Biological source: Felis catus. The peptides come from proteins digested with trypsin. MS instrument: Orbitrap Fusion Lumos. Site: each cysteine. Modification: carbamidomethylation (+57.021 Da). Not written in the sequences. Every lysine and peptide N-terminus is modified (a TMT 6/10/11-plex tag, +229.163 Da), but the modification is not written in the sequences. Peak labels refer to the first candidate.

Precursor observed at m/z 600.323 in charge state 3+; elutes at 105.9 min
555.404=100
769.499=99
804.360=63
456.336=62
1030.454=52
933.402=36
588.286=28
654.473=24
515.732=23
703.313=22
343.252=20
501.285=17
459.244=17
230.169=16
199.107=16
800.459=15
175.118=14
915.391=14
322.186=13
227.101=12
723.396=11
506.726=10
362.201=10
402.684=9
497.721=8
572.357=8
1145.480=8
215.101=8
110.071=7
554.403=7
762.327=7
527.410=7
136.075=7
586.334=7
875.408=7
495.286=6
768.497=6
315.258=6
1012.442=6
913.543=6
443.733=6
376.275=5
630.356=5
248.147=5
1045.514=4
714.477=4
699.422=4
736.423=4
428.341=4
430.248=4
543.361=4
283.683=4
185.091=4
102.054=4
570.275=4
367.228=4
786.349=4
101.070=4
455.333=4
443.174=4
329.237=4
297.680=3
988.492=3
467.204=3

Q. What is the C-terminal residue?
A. Residue: arginine (R).

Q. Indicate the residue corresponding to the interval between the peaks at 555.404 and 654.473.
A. The gap equals 99.069 and corresponds to valine (V), which has a residue mass of 99.068.

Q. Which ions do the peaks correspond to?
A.
- 102.054: E immonium
- 110.071: H immonium
- 175.118: y1
- 199.107: int PE-CO
- 215.101: int VD
- 227.101: int PE
- 230.169: whole tag
- 315.258: a1
- 322.186: y2
- 343.252: b1
- 402.684: y6^2+
- 428.341: a2
- 443.174: int DPET
- 456.336: b2
- 459.244: y3
- 467.204: y7^2+
- 506.726: y8-H2O^2+
- 515.732: y8^2+
- 527.410: a3
- 555.404: b3
- 570.275: y4-H2O
- 588.286: y4
- 654.473: b4
- 703.313: y5
- 769.499: b5
- 786.349: y6-H2O
- 804.360: y6
- 915.391: y7-H2O
- 933.402: y7
- 1012.442: y8-H2O
- 1030.454: y8
- 1145.480: y9

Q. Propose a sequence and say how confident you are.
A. LLVVDPETDEHFR
Probability: 99%
Other possibilities: nothing close

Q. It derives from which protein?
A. NHERF family PDZ scaffold protein 2 (NHERF2, A0ABI7W9G7), residues 348 to 360.

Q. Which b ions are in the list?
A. b1, b2, b3, b4 and b5.

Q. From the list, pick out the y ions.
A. y1, y2, y3, y4, y5, y6, y7, y8 and y9.

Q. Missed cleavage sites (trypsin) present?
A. No missed cleavages.